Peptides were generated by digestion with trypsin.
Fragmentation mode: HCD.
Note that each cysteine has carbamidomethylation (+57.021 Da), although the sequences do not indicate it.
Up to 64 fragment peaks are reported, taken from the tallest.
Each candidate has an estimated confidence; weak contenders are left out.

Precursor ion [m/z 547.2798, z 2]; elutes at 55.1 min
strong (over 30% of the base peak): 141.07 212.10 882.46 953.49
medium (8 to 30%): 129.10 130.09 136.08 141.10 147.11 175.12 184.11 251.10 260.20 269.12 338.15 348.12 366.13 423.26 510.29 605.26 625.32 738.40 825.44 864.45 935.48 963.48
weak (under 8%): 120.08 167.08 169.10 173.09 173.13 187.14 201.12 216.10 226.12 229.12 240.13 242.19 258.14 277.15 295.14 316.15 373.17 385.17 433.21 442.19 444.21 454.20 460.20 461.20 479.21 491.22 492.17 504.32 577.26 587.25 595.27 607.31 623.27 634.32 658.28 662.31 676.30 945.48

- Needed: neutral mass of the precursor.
  1092.545 Da. Working: subtract the proton mass 1.00728 from the m/z, then multiply by 2.

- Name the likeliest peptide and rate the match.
  [Carbamyl]-PAGSIDSYLK (very high, 99%)

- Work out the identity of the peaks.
  141.07 b1, 882.46 y8, 212.10 b2, 953.49 y9, 510.29 y4, 260.20 y2, 147.11 y1, 136.08 imm. Y, 625.32 y5, 423.26 y3, 184.11 a2, 269.12 b3, 129.10 y1-H2O, 130.09 y1-NH3, 348.12 int DSY-H2O, 738.40 y6, 825.44 y7, 338.15 b4-H2O, 864.45 y8-H2O, 935.48 y9-H2O, 366.13 int DSY, 251.10 int SY, 316.15 int SID, 479.21 int IDSY, 240.13 int GSI-H2O, 229.12 int ID, 201.12 int SI, 242.19 y2-H2O, 373.17 int GSID, 173.13 int SI-CO, 216.10 int AGS, 607.31 y5-H2O, 258.14 int GSI, 277.15 int YL

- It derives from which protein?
  Uncharacterized protein KIAA0513 (KIAA0513, O60268), residues 205 to 214.

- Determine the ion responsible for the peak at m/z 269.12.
  Assignment for m/z 269.12: b3, i.e. the first 3 residues (PAG), charge 1+.

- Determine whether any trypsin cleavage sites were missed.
  There are none.

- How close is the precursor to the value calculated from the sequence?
  Calculation gives m/z 547.2798, hence an error of -0.1 ppm.